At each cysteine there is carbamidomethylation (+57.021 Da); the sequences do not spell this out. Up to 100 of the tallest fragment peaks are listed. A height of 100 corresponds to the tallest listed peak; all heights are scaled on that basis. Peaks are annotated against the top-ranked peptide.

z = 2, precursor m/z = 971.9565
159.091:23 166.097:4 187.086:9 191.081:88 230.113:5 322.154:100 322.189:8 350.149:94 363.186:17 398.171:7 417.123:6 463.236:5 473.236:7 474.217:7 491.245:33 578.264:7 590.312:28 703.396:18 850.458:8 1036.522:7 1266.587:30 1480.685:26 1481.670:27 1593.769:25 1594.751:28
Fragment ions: 159.091 (immonium W) | 322.154 (a2) | 350.149 (b2) | 363.186 (y3) | 417.123 (int(DDDA)) | 463.236 (b3) | 473.236 (y4-H2O) | 474.217 (y4-NH3) | 491.245 (y4) | 578.264 (b4) | 590.312 (y5) | 703.396 (y6) | 850.458 (y7) | 1036.522 (y9) | 1266.587 (y11) | 1480.685 (y13) | 1593.769 (y14)
Peptide call: YWLDVDDDAFLVQSEK - 0.99
Modified residues: none
Intensity explained: 72%
Backbone bonds with an ion: 10 of 15
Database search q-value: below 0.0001
Source protein: LPS-assembly protein LptD (lptD, Q9I5U2)
Location: 868-883
Taxon: Pseudomonas aeruginosa
Neutral mass: 1941.898 Da
Order taken from the database: Y1-W2, D8-A9, S14-K16

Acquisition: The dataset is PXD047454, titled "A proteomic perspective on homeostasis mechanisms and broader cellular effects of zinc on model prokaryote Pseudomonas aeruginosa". Material from Pseudomonas aeruginosa PAO1 was analysed. Protease for the digest: trypsin. For these measurements the instrument was Q Exactive.